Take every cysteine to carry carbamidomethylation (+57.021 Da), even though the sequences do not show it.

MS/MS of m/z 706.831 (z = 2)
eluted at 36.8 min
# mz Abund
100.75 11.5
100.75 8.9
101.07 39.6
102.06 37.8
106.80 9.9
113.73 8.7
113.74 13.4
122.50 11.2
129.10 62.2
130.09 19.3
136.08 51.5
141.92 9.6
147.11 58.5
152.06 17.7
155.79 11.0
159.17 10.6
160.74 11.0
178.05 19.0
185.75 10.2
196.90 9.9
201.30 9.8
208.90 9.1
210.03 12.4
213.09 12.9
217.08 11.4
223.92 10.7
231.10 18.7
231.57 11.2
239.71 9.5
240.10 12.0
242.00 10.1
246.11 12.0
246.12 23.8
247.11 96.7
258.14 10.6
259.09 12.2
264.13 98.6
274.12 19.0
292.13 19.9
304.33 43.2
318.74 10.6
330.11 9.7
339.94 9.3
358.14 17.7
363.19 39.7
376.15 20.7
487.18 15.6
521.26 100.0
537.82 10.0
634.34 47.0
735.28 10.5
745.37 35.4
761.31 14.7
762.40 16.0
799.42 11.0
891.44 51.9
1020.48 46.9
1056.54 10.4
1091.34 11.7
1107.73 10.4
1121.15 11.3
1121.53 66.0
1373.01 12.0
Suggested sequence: QYTEEQLGTSEK [very strong]
Monoisotopic mass: 1411.6467 Da | Share of listed intensity explained: 62% | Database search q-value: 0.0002
Labelled peaks:
521.26: y5
264.13: a2
1121.53: y10
129.10: y1-H2O
147.11: y1
891.44: y8
136.08: immonium Y
634.34: y6
1020.48: y9
363.19: y3
101.07: a1
102.06: immonium E
745.37: y7-NH3
376.15: b3-NH3
292.13: b2
130.09: y1-NH3
274.12: b2-H2O
231.10: internal TE
762.40: y7
761.31: b6-H2O
213.09: internal TE-H2O
259.09: internal EE
246.11: internal GTS
217.08: internal SE
258.14: y2-H2O

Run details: The digesting enzyme was trypsin. Measurements were performed with Q Exactive as the instrument.